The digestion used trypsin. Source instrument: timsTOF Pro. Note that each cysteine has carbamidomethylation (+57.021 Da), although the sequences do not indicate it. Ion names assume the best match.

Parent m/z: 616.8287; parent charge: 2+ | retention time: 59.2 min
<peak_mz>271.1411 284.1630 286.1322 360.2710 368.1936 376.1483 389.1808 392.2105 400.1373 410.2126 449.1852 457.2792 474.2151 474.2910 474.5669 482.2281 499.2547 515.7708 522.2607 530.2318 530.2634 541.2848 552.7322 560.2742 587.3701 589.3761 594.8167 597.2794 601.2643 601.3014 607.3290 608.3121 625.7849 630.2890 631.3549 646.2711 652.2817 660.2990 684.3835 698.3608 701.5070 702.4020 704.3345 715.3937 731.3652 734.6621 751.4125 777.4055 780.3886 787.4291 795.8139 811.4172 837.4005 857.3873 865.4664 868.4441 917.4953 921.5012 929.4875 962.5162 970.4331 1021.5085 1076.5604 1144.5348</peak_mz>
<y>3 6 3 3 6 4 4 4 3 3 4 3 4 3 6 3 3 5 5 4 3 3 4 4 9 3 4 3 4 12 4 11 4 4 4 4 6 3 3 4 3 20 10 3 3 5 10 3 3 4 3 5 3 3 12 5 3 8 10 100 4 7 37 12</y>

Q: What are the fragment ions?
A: 474.29 y(4), 587.37 y(5), 702.40 y(6), 865.47 y(7), 962.52 y(8), 1076.56 y(9), 271.14 b(3), 368.19 b(4), 608.31 prec-NH3++, 376.15 internal-PYD

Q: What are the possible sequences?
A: VGNPYDLDVIK [99%]

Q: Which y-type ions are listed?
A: y4, y5, y6, y7, y8 and y9.